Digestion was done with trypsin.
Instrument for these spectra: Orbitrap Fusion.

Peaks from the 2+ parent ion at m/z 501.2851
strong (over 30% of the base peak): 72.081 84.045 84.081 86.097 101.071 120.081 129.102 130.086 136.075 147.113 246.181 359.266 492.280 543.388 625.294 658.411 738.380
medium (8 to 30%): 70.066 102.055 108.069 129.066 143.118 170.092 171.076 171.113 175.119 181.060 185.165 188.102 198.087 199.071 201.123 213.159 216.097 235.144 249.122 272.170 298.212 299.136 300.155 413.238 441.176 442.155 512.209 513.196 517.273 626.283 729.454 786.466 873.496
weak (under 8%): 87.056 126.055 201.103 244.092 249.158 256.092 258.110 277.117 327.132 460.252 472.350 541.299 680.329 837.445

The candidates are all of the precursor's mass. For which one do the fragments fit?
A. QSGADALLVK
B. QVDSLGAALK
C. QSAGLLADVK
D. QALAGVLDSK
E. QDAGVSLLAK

A

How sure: 0.99
Annotation: 86.097: imm. L/I | 147.113: y(1) | 72.081: imm. V | 658.411: y(6) | 738.380: b(8)-H2O | 101.071: a(1) | 492.280: precursor-H2O++ | 625.294: b(7)-H2O | 246.181: y(2) | 130.086: y(1)-NH3 | 543.388: y(5) | 84.045: imm. Q-NH3 | 84.081: imm. K-NH3 | 359.266: y(3) | 129.102: y(1)-H2O | 129.066: int GA | 513.196: b(6)-NH3 | 199.071: b(2)-NH3 | 786.466: y(8) | 185.165: int LV-CO | 512.209: b(6)-H2O | 300.155: int DAL | 198.087: b(2)-H2O | 413.238: int DALL | 873.496: y(9) | 442.155: b(5)-NH3 | 626.283: b(7)-NH3 | 298.212: int ALL | 188.102: a(2) | 216.097: b(2) | 213.159: int LV | 729.454: y(7) | 441.176: b(5)-H2O | 244.092: int GAD | 472.350: y(4) | 837.445: b(9)-H2O | 327.132: b(4)-NH3 | 256.092: b(3)-NH3 | 258.110: int ADA